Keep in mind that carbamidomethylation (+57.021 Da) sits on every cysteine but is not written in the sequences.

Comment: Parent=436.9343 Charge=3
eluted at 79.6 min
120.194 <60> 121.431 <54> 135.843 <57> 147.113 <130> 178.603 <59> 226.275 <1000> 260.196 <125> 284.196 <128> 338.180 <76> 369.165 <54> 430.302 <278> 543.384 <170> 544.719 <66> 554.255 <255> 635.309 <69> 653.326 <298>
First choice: TVHTDVLLGLIK (0.99)
Chemical formula: C60H105N15O17 | Theoretical neutral mass: 1307.7813 Da | Mass error: -0.2 ppm | Cleavages seen: 7 of 11 | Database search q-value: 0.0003
Annotated peaks: b6 (653.326) | y4 (430.302) | b5 (554.255) | y5 (543.384) | y1 (147.113) | int LLG (284.196) | y2 (260.196) | b3 (338.180) | b6-H2O (635.309)

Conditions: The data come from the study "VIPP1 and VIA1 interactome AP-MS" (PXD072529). Species listed for the study: Synechocystis sp. PCC 6803 and Chlamydomonas reinhardtii. Sample conditions: extract: co-immunoprecipitation eluate, in-gel trypsin digest. The protease used was trypsin. Fragmentation: HCD.